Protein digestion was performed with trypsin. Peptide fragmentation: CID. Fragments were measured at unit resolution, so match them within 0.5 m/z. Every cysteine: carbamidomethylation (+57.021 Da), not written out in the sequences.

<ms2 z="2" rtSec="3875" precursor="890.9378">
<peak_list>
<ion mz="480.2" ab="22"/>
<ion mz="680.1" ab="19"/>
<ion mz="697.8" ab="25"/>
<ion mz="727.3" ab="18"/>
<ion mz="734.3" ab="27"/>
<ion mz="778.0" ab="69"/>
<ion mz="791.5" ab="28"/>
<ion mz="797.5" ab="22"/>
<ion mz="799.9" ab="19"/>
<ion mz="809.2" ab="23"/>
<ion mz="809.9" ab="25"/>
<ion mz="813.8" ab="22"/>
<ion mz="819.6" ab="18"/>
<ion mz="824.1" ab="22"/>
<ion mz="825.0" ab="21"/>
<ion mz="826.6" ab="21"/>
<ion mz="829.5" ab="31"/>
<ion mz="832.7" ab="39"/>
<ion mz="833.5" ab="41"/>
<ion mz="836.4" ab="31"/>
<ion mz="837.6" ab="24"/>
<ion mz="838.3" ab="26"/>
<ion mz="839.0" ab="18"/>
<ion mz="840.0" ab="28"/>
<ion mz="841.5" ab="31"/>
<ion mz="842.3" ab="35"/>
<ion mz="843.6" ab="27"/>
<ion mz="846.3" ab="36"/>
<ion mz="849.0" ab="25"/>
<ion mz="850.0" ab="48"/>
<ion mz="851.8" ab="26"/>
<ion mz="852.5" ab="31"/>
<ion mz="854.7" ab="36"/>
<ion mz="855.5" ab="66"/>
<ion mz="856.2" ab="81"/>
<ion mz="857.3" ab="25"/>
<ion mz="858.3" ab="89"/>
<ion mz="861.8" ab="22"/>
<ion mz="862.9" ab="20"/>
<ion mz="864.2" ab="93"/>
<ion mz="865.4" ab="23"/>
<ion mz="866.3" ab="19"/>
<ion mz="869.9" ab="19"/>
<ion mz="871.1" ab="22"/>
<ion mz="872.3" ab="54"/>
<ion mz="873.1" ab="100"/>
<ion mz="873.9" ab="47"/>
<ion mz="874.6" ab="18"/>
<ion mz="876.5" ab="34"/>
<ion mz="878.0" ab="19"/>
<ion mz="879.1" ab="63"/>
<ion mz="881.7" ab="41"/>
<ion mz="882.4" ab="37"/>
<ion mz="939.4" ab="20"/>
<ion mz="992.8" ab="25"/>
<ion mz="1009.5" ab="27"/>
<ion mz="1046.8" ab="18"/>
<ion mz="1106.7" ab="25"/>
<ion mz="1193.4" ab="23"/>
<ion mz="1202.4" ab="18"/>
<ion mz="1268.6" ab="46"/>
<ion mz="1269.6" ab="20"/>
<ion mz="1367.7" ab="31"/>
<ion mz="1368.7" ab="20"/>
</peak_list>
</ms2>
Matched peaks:
| m/z | ion |
|---|---|
| 480.2 | y4+ |
| 819.6 | y7+ |
| 1268.6 | y11+ |
| 1367.7 | y12+ |
| 881.7 | precursor-H2O++ |
| 1269.6 | y11+ isotope |
| 1368.7 | y12+ isotope |
Possible identities:
- CPGVVSCSDILIYAAR, probability 0.90
Elemental formula: C76H125N21O24S2
Intensity explained: 9%
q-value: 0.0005
Residues the ladder does not order: C1-V4, S6-D9, Y13-R16